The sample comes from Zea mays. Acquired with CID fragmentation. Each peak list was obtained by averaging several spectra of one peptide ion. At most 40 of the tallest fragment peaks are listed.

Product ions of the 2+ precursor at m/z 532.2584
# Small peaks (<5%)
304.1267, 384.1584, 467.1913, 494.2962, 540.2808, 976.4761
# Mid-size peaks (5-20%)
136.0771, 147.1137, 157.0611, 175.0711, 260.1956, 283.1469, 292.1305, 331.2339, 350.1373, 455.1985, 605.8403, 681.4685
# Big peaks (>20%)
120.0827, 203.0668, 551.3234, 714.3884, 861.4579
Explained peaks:
- 714.3884: y6
- 551.3234: y5
- 861.4579: y7
- 120.0827: imm. F
- 203.0668: b2
- 292.1305: internal GYA
- 350.1373: b3
- 175.0711: a2
- 331.2339: y3
- 455.1985: internal YGYA
- 260.1956: y2
- 136.0771: imm. Y
- 147.1137: y1
- 384.1584: internal YGY
- 976.4761: y8
- 494.2962: y4
Best candidate: SDFYGYAIK (confidence 99%)
Modifications: none | Monoisotopic mass: 1062.5022 Da | Cleavages seen: 8 of 8